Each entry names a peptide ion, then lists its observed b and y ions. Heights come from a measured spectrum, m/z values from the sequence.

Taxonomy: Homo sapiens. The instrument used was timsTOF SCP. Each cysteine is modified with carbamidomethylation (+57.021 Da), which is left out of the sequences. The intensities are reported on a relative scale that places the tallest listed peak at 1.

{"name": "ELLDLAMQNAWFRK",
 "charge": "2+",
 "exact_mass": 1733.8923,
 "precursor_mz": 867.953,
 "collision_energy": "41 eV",
 "productMz": [356.218,450.282,471.245,584.329,636.362,655.366,786.407,821.442,949.500,1080.541,1492.773],
 "height": [0.78,0.81,0.59,1.00,0.34,0.51,0.25,0.73,0.81,0.73,0.50],
 "ion": ["b3+","y3+","b4+","b5+","y4+","b6+","b7+","y6+","y7+","y8+","y12+"]}

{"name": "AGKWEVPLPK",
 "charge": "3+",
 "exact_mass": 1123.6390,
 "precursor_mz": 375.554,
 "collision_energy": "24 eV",
 "productMz": [244.166,257.161,357.250,443.240,454.302,572.283,671.351,868.493],
 "height": [0.87,0.52,0.91,0.72,0.57,1.00,0.61,0.64],
 "ion": ["y2+","b3+","y3+","b4+","y4+","b5+","b6+","y7+"]}

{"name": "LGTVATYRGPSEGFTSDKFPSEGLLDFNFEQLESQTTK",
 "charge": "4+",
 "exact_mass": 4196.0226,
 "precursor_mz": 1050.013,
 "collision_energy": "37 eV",
 "productMz": [349.208,467.746,477.267,564.299,605.801,616.817,693.341,806.425,934.484,1007.997,1063.527,1210.595,1306.156],
 "height": [0.28,1.00,0.44,0.56,0.81,0.67,0.84,0.06,0.58,0.55,0.07,0.31,0.62],
 "ion": ["y3+","y8++","y4+","y5+","y10++","b12++","y6+","y7+","y8+","b19++","y9+","y10+","b25++"]}

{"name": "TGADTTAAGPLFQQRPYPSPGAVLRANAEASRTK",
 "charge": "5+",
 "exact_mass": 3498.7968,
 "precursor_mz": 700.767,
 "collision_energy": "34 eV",
 "productMz": [345.140,562.331,618.273,691.373,746.332,770.931,814.447,956.468],
 "height": [0.33,0.48,0.43,1.00,0.06,0.54,0.50,0.31],
 "ion": ["b4+","y5+","b7+","y6+","b9+","y15++","y16++","b11+"]}

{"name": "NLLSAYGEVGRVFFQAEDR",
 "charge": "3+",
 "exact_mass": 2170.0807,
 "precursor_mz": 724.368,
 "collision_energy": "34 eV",
 "productMz": [341.218,584.299,755.376,765.353,836.908,915.942,972.484],
 "height": [0.81,0.88,0.90,0.43,1.00,0.45,0.68],
 "ion": ["b3+","y9++","y13++","y6+","y14++","y16++","y17++"]}

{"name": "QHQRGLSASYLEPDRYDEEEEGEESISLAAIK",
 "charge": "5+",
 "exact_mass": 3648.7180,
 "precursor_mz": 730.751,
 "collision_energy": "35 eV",
 "productMz": [260.197,515.355,602.387,685.844,715.471],
 "height": [0.48,0.30,0.26,1.00,0.55],
 "ion": ["y2+","y5+","y6+","b12++","y7+"]}